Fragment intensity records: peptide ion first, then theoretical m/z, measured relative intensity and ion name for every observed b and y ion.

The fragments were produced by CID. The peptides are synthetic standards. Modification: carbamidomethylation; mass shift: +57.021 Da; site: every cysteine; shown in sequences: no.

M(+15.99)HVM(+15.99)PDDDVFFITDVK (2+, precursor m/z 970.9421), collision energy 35
'1410.679','100' = y12+
'1557.714','39' = y13+
'384.170','32' = b3+
'531.205','32' = b4+
'897.889','26' = b15++
'858.312','22' = b7+
'462.256','21' = y4+
'1083.572','20' = y9+
'740.318','18' = b12++
'1656.783','18' = y14+
'722.408','17' = y6+
'1479.628','16' = b12+
'575.340','15' = y5+
'1072.407','15' = b9+
'1219.476','15' = b10+
'683.776','13' = b11++
'1198.599','13' = y10+
'1695.703','13' = b14+
'848.355','12' = b14++
'869.477','12' = y7+
'743.285','10' = b6+
'285.102','9' = b2+
'1366.544','9' = b11+
'610.242','7' = b10++
'790.842','7' = b13++
'779.361','6' = y13++
'828.895','6' = y14++
'1794.771','5' = b15+
'361.208','4' = y3+
'484.776','4' = y8++
'705.843','2' = y12++
'1313.626','2' = y11+
'1580.676','2' = b13+
'487.173','1' = b8++
'599.803','1' = y10++

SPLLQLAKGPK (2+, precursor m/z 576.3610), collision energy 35
'741.462','100' = y7+
'854.546','78' = y8+
'613.403','60' = y6+
'532.845','46' = y10++
'301.187','43' = y3+
'298.176','37' = b3+
'500.319','37' = y5+
'723.440','31' = b7+
'484.319','30' = y9++
'967.630','30' = y9+
'411.260','27' = b4+
'539.319','20' = b5+
'429.282','17' = y4+
'652.403','15' = b6+
'427.777','14' = y8++
'851.535','14' = b8+
'908.556','9' = b9+
'185.092','7' = b2+
'244.166','5' = y2+
'503.308','4' = b10++
'371.235','3' = y7++
'426.271','3' = b8++
'1005.609','3' = b10+
'454.782','2' = b9++
'250.663','1' = y5++

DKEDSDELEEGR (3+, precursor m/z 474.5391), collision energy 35
'490.226','100' = y4+
'466.696','53' = b8++
'531.217','44' = b9++
'361.183','43' = y3+
'819.300','35' = b7+
'302.158','29' = y5++
'410.154','28' = b7++
'603.310','19' = y5+
'595.738','16' = b10++
'232.140','14' = y2+
'245.616','8' = y4++
'690.258','8' = b6+
'932.384','8' = b8+
'345.632','6' = b6++
'244.129','5' = b2+
'488.199','4' = b4+
'575.231','4' = b5+
'366.680','3' = y6++
'373.172','3' = b3+
'424.193','3' = y7++
'589.744','3' = y10++
'624.249','3' = b11++
'175.119','2' = y1+
'732.352','2' = y6+
'934.411','2' = y8+

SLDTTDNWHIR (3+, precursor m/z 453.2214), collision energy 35
'579.270','100' = y9++
'201.123','8' = b2+
'521.757','6' = y8++
'471.233','3' = y7++
'316.150','2' = b3+
'635.812','1' = y10++

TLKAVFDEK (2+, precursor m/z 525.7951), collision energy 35
'775.435','100' = b7+
'708.356','76' = y6+
'418.729','71' = y7++
'836.451','61' = y7+
'276.155','56' = y2+
'637.319','25' = y5+
'414.271','14' = b4+
'513.340','13' = b5+
'538.251','13' = y4+
'475.271','9' = y8++
'904.477','8' = b8+
'215.139','7' = b2+
'391.182','5' = y3+
'660.408','5' = b6+
'343.234','4' = b3+

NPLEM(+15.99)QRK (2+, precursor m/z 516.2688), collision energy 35
'459.247','100' = y7++
'707.350','52' = y5+
'578.308','31' = y4+
'410.721','24' = y6++
'325.187','17' = b3+
'454.230','17' = b4+
'820.435','15' = y6+
'443.216','11' = b7++
'212.103','10' = b2+
'431.272','9' = y3+
'885.425','8' = b7+
'303.214','5' = y2+
'354.179','2' = y5++
'601.265','2' = b5+
'729.324','2' = b6+
'917.487','2' = y7+

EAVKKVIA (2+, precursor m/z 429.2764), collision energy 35
'384.753','100' = b7++
'364.755','68' = y7++
'329.237','36' = y6++
'558.397','32' = y5+
'657.466','32' = y6+
'201.087','25' = b2+
'203.139','25' = y2+
'655.414','18' = b6+
'300.155','11' = b3+
'556.345','11' = b5+
'768.498','4' = b7+

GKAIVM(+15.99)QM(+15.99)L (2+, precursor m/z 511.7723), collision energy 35
'554.231','100' = y4+
'469.313','92' = b5+
'446.225','87' = b8++
'653.300','75' = y5+
'370.245','51' = b4+
'616.349','27' = b6+
'407.196','22' = y3+
'837.421','22' = y7+
'483.262','21' = y8++
'744.407','17' = b7+
'279.137','10' = y2+
'186.124','8' = b2+
'766.384','8' = y6+
'185.626','6' = b4++
'891.443','6' = b8+
'372.707','4' = b7++
'257.161','3' = b3+
'235.160','1' = b5++

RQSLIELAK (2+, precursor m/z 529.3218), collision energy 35
'727.410','100' = b6+
'911.531','95' = b8+
'840.494','68' = b7+
'331.234','33' = y3+
'485.283','29' = b4+
'573.361','27' = y5+
'598.367','27' = b5+
'218.150','23' = y2+
'420.751','15' = b7++
'460.277','14' = y4+
'456.269','10' = b8++
'364.208','5' = b6++
'243.145','4' = b4++
'686.445','4' = y6+
'901.535','4' = y8+
'285.167','3' = b2+
'299.687','3' = b5++
'773.477','3' = y7+
'343.726','2' = y6++
'372.199','2' = b3+
'387.242','1' = y7++

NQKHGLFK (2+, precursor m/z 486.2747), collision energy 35
'601.346','100' = y5+
'729.441','74' = y6+
'464.287','59' = y4+
'243.109','50' = b2+
'825.437','37' = b7+
'678.368','26' = b6+
'294.181','22' = y2+
'371.204','15' = b3+
'429.253','15' = y7++
'147.113','11' = y1+
'365.224','11' = y6++
'407.265','11' = y3+
'413.222','9' = b7++
'339.688','7' = b6++
'565.284','7' = b5+
'254.635','2' = b4++

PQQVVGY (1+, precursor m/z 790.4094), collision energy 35
'552.314','100' = b5+
'453.246','64' = b4+
'354.177','41' = b3+
'609.336','33' = b6+
'565.298','13' = y5+
'226.119','6' = b2+
'338.171','3' = y3+
'239.103','2' = y2+
'437.239','1' = y4+
'693.357','1' = y6+

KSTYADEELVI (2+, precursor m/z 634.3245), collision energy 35
'568.777','100' = b10++
'1037.479','43' = b9+
'519.243','28' = b9++
'1136.547','13' = b10+
'231.170','5' = y2+
'551.282','5' = b5+
'924.395','4' = b8+
'666.309','2' = b6+
'795.352','1' = b7+

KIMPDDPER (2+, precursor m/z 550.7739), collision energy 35
'401.214','100' = y3+
'700.333','82' = b6+
'728.321','79' = y6+
'859.361','60' = y7+
'972.445','34' = y8+
'516.241','19' = y4+
'373.227','16' = b3+
'585.307','14' = b5+
'430.184','10' = y7++
'293.157','9' = b5++
'364.664','5' = y6++
'926.429','5' = b8+
'175.119','4' = y1+
'242.186','4' = b2+
'631.268','2' = y5+
'470.280','1' = b4+